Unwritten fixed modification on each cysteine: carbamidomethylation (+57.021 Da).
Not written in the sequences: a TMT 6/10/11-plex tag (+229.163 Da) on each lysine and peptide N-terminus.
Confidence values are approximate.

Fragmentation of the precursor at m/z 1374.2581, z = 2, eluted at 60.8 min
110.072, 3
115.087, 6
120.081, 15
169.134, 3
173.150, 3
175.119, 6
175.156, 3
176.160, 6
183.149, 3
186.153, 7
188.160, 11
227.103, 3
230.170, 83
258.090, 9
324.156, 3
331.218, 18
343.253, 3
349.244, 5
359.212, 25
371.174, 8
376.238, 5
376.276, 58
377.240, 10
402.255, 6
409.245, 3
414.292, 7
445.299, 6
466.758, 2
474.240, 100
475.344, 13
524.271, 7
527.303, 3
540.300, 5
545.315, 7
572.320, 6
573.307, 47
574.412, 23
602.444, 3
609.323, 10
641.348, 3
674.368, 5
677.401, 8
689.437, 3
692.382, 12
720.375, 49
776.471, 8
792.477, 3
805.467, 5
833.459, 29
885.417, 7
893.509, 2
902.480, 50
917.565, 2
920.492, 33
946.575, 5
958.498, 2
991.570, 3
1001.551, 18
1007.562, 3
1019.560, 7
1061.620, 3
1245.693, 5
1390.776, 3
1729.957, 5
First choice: EDVFLSVPCILGQNGISDVVK [firm, 99%]
Monoisotopic mass: 2746.4981 Da | Precursor mass error: +1.3 ppm | Intensity explained: 77% | Cleavages seen: 14 of 20 | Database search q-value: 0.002 | Protein match: L-lactate dehydrogenase A chain (Ldha, P06151) | Protein's organism: Mus musculus | Neutral mass: 2746.502 Da | Cleavage: one end was not made by the enzyme
Fragment ions: imm F 120.081, whole tag 230.170, internal PC 258.090, a1 331.218, b1 359.212, internal PCI 371.174, y1 376.276, b2 474.240, y2 475.344, a3 545.315, b3 573.307, y3 574.412, y4 689.437, a4 692.382, b4 720.375, y5 776.471, a5 805.467, b5 833.459, b6-H2O 902.480, b6 920.492, y7 946.575, a7 991.570, b7-H2O 1001.551, b7 1019.560, y10 1245.693

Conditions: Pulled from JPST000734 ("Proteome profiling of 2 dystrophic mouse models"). Sample organism: Mus musculus. The sample: strain: C57BL/6 background; material: tibialis anterior muscle; health: mixed: healthy and Duchenne muscular dystrophy models; time: 16 weeks of age; multiplexed genotypes: wild type, mdx, mdx52 (3 mice each); fraction: IEF fraction 16. The protease here was trypsin. Acquired on Q Exactive with HCD.